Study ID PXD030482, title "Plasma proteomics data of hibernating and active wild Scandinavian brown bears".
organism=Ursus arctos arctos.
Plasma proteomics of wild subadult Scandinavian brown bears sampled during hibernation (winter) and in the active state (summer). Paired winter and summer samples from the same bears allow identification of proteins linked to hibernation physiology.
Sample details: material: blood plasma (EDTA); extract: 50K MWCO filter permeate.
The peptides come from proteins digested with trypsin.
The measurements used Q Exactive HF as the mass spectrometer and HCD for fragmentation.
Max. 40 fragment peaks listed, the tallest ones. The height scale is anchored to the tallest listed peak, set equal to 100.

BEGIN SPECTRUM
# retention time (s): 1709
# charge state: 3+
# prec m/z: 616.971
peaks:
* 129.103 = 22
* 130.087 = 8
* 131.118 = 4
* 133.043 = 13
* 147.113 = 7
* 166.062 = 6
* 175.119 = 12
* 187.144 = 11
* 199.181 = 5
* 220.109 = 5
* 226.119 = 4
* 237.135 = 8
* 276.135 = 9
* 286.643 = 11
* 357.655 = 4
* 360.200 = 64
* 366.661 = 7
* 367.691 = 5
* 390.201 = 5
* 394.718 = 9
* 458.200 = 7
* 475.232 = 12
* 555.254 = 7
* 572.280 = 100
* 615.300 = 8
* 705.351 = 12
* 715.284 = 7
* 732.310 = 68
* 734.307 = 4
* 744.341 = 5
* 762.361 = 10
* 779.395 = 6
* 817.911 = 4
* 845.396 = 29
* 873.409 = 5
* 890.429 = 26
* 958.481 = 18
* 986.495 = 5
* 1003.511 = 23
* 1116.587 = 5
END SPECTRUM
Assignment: LKEEDFELLC[Carbamidomethyl]PDGQR
Confidence: 90%
PTMs: carbamidomethylation on C10 | Chemical formula: C79H125N21O28S | Matched intensity: 67% | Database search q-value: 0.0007 | Protein match: Serotransferrin (TF, A0A452RUE7) | Residues: 584-598 | Precursor neutral mass: 1847.891 Da | Termini: one end was not made by the enzyme | Order taken from the database: L1-D5, G13-Q14
Assignments: 175.119 (y1), 360.200 (y3), 475.232 (y4), 572.280 (y5), 286.643 (y5++), 732.310 (y6), 366.661 (y6++), 845.396 (y7), 958.481 (y8), 615.300 (b5), 762.361 (b6), 458.200 (y4-NH3), 555.254 (y5-NH3), 715.284 (y6-NH3), 357.655 (y6-H2O++), 873.409 (b7-H2O), 390.201 (int. FEL), 133.043 (immonium C(cam))